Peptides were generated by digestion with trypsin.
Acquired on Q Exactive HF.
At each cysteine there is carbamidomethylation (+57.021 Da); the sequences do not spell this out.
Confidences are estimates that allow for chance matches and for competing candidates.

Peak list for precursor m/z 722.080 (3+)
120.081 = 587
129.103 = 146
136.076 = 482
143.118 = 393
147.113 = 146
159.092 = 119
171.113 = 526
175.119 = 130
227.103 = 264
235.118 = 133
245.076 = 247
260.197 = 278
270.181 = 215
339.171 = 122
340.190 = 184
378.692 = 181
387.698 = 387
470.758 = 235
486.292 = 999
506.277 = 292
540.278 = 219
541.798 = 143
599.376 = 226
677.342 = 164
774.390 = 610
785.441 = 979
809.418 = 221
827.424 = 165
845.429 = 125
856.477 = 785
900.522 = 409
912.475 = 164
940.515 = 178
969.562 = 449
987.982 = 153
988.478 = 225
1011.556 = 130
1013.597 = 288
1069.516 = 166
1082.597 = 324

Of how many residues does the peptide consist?
23 residues long.

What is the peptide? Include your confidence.
AVVEGAGATALAAILAGELPELK
Probability correct: 99%

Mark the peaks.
{"147.113": "y1", "260.197": "y2", "486.292": "y4", "599.376": "y5", "785.441": "y7", "856.477": "y8", "969.562": "y9", "171.113": "b2", "270.181": "b3", "827.424": "b10", "940.515": "b11", "1011.556": "b12", "129.103": "y1-H2O", "809.418": "b10-H2O", "143.118": "a2", "227.103": "int(PE)", "340.190": "int(ELP)"}